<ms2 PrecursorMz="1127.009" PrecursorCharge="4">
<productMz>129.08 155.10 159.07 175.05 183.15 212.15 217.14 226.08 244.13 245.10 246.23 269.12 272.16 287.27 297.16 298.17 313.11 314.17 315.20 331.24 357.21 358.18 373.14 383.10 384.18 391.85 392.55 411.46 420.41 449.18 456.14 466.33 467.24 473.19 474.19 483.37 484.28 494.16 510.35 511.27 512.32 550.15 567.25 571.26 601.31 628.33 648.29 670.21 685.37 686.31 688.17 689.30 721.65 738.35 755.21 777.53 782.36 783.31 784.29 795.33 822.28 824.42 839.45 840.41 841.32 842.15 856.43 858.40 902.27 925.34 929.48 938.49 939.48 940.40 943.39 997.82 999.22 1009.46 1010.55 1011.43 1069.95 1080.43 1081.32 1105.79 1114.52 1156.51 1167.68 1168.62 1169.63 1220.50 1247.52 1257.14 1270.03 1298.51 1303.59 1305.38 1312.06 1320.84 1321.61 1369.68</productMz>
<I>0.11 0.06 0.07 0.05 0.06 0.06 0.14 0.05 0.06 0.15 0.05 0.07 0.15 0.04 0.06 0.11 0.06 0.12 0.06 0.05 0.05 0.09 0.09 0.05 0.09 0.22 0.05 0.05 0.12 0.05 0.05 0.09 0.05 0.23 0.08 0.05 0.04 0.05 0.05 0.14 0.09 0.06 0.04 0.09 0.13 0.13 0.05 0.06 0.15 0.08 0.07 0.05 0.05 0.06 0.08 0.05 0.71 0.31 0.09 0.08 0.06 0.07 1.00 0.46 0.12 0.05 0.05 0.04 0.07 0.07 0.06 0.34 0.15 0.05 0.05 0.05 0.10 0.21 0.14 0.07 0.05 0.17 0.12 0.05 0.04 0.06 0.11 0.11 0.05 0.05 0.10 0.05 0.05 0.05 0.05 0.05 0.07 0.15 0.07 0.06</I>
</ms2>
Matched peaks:
* 159.07 = imm. W
* 175.05 = y1
* 272.16 = y2
* 297.16 = b2-H2O
* 298.17 = b2-NH3
* 373.14 = y3
* 384.18 = a3
* 391.85 = y8^2+
* 420.41 = y9^2+
* 511.27 = b4
* 571.26 = y5
* 628.33 = y6
* 648.29 = y14^2+
* 685.37 = y7
* 686.31 = y7 M+1
* 782.36 = y8
* 783.31 = y8 M+1
* 824.42 = b7
* 839.45 = y9
* 840.41 = y9 M+1
* 938.49 = y10
* 939.48 = y10 M+1
* 1009.46 = y11
* 1010.55 = y11 M+1
* 1069.95 = b20-H3PO4^2+
* 1080.43 = y12
* 1081.32 = y12 M+1
* 1167.68 = y13
* 1168.62 = b11
* 1169.63 = b11 M+1
* 1220.50 = b23-H3PO4^2+
* 1320.84 = b25-H3PO4^2+
Assignment: KWPVPTDTGGEEDT(ph)EDQGLTGDEAEPFLDQSAAVGPGGPTTPR (55%) or KWPVPTDTGGEEDTEDQGLT(ph)GDEAEPFLDQSAAVGPGGPTTPR (20%) or KWPVPTDT(ph)GGEEDTEDQGLTGDEAEPFLDQSAAVGPGGPTTPR (15%)

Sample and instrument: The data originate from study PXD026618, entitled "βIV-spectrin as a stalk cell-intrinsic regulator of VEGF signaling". Sample origin: Mus musculus. Conditions of this sample: material: endothelial cells. Acquired on Orbitrap Fusion Lumos. Fragments were measured at unit resolution, so match them within 0.5 m/z.